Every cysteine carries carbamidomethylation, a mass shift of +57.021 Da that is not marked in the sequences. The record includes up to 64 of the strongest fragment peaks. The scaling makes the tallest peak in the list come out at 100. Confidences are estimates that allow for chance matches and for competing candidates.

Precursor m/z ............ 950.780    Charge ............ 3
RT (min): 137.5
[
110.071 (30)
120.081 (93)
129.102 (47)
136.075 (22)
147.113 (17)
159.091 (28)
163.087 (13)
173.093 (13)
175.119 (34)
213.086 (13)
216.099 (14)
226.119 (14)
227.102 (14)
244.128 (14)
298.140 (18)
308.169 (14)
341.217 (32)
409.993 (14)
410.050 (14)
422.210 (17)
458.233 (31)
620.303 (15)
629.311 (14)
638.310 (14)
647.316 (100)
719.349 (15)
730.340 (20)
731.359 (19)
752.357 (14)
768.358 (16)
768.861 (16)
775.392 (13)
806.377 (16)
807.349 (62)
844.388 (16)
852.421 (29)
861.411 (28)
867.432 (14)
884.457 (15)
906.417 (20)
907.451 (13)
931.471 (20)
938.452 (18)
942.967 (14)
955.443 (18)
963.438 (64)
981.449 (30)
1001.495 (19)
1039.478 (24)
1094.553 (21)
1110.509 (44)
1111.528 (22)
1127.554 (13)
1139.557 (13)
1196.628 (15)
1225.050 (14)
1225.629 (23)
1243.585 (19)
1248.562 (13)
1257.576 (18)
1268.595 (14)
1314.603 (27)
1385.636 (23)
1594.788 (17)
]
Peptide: none found

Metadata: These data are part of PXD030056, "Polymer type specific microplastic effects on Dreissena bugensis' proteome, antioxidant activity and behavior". Derived from Dreissena rostriformis bugensis. The proteins were cleaved with trypsin. Spectra were acquired on Q Exactive HF-X.